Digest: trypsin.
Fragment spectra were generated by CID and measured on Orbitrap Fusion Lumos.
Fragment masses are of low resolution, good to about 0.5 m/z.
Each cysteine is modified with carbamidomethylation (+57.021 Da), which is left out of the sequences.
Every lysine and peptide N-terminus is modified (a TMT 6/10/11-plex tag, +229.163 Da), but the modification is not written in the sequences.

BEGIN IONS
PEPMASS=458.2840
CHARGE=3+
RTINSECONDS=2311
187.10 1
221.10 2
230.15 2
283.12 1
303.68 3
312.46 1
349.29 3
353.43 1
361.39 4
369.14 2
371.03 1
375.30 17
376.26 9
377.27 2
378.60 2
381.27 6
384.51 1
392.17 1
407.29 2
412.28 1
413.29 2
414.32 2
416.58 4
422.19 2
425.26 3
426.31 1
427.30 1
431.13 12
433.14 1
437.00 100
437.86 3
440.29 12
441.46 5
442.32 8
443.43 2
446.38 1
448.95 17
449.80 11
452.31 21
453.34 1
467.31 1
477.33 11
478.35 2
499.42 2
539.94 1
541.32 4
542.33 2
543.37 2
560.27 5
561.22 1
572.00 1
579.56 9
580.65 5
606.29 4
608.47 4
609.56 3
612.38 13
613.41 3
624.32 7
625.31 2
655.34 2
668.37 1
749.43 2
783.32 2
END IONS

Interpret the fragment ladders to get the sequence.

The neutral mass calculated from the precursor m/z 458.2840 and charge 3+ is 1371.830 Da.

y series from the C-terminal end, starting value H2O + H+ (19.018):
y1 376.26: +357.24 = K(+229.16)
y2 477.33: +101.07 = T
y3 624.32: +146.99 = a mass that would fit F, or M(+15.99)
Final y -> MH+: 748.52 = a gap, left open

The b ions, taken from the N-terminus, build up from a proton (1.007):
b2 442.32: +441.31 = a gap consistent with D + P, or L/I + V, after taking off the terminal +229.16
b3 541.32: +99.00 = V
b4 612.38: +71.06 = A

Across the two ladders, b 612.38 to the complement of y 624.32: 137.14 = H

Partial sequence: <441.31>VAH<146.99>TK.

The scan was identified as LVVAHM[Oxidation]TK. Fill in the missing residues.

441.31 Da is [TMT6plex]-LV, whose residues add up to 441.315.
146.99 Da is M[Oxidation], whose residues add up to 147.035.
Peptide mass: 1371.831 Da (calculated).

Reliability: very high, 98%
Identified fragments: 376.26 -> y1, 477.33 -> y2, 624.32 -> y3, 381.27 -> y4^2, 442.32 -> b2, 541.32 -> b3, 612.38 -> b4, 375.30 -> b5^2, 448.95 -> b6^2, 499.42 -> b7^2, 606.29 -> y3-H2O, 452.31 -> precursor-H2O^3, 377.27 -> y1 isotope, 443.43 -> b2 isotope, 478.35 -> y2 isotope, 542.33 -> b3 isotope, 613.41 -> b4 isotope, 625.31 -> y3 isotope